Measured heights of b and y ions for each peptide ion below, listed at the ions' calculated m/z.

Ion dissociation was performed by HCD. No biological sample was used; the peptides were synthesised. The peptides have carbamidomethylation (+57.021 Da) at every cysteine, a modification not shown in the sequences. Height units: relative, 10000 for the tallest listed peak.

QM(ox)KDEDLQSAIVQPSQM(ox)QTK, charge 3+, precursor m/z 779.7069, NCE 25
m=835.398 i=10000 [y7]
m=581.756 i=4700 [b10++]
m=638.298 i=3999 [b11++]
m=1062.525 i=3799 [y9]
m=963.456 i=2800 [y8]
m=418.203 i=2000 [y7++]
m=751.861 i=1801 [b13++]
m=687.832 i=1200 [b12++]
m=1175.609 i=900 [y10]
m=876.377 i=600 [b7]
m=1162.505 i=600 [b10]
m=1502.716 i=600 [b13]
m=502.721 i=500 [b8++]
m=546.237 i=500 [b9++]
m=1045.480 i=500 [b18++]
m=1275.589 i=500 [b11]
m=531.766 i=400 [y9++]
m=1374.657 i=400 [b12]
m=738.345 i=300 [y6]

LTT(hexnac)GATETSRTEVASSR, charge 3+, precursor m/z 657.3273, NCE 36
m=878.421 i=10000 [y15++]
m=547.283 i=6099 [y10++]
m=726.358 i=4900 [y14++]
m=519.289 i=4800 [y5]
m=175.119 i=3701 [y1]
m=928.945 i=3000 [y16++]
m=662.329 i=2900 [y12++]
m=215.139 i=2800 [b2]
m=420.220 i=2300 [y4]
m=749.379 i=1899 [y7]
m=648.331 i=900 [y6]
m=611.805 i=800 [y11++]
m=697.847 i=800 [y13++]
m=349.183 i=700 [y3]
m=453.244 i=700 [y8++]
m=262.151 i=500 [y2]

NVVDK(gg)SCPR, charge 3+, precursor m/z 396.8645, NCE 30
m=519.234 i=10000 [y4]
m=272.172 i=4900 [y2]
m=876.399 i=3501 [y6]
m=432.202 i=3201 [y3]
m=438.703 i=2200 [y6++]
m=214.119 i=2100 [b2]
m=381.190 i=1899 [y5++]
m=761.372 i=1700 [y5]
m=488.237 i=1100 [y7++]
m=175.119 i=1000 [y1]
m=313.187 i=300 [b3]
m=216.605 i=200 [y3++]
m=260.121 i=200 [y4++]
m=537.772 i=200 [y8++]

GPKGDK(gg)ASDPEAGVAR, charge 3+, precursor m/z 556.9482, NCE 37
m=699.378 i=10000 [y7]
m=473.283 i=6401 [y5]
m=602.326 i=3999 [y6]
m=350.193 i=2900 [y7++]
m=402.246 i=2600 [y4]
m=175.119 i=1300 [y1]
m=970.459 i=1300 [b9]
m=455.225 i=1000 [b5]
m=901.437 i=1000 [y9]
m=155.081 i=800 [b2]
m=814.405 i=700 [y8]
m=697.363 i=600 [b6]
m=768.400 i=600 [b7]
m=246.156 i=500 [y2]
m=283.176 i=500 [b3]
m=855.432 i=400 [b8]
m=972.474 i=400 [y10]
m=345.224 i=300 [y3]
m=384.704 i=300 [b7++]
m=340.198 i=200 [b4]
m=349.185 i=200 [b6++]
m=428.220 i=200 [b8++]
m=485.733 i=200 [b9++]
m=534.259 i=100 [b10++]
m=757.882 i=100 [y14++]

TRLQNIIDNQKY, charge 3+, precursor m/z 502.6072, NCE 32
m=613.342 i=10000 [b5]
m=726.426 i=3101 [b6]
m=667.305 i=3000 [y5]
m=780.389 i=2800 [y6]
m=499.299 i=2200 [b4]
m=310.176 i=1100 [y2]
m=552.278 i=800 [y4]
m=182.081 i=700 [y1]
m=307.174 i=700 [b5++]
m=258.156 i=500 [b2]
m=250.153 i=400 [b4++]
m=363.716 i=400 [b6++]
m=371.240 i=400 [b3]
m=438.235 i=300 [y3]
m=839.510 i=200 [b7]
m=893.473 i=200 [y7]
m=954.537 i=100 [b8]